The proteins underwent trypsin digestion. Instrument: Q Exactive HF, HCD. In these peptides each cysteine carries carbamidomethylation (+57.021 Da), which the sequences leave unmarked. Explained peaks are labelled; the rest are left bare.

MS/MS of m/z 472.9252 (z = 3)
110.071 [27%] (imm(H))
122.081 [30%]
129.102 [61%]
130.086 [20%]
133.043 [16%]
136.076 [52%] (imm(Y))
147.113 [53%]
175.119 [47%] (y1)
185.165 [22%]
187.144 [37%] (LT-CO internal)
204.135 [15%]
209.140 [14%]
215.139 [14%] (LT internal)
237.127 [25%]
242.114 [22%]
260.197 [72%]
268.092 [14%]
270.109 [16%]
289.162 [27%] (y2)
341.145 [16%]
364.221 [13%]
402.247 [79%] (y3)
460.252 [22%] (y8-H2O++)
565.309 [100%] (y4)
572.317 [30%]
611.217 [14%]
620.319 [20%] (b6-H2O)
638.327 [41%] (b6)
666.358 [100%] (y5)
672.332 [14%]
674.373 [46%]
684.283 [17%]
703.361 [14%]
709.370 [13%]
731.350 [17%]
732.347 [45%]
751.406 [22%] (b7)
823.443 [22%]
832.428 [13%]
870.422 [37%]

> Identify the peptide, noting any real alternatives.
KHVDASLTYINR [99%]

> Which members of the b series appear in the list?
b6 and b7.

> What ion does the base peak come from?
At m/z 565.309: y4, corresponding to the last 4 residues (YINR), charge 1+.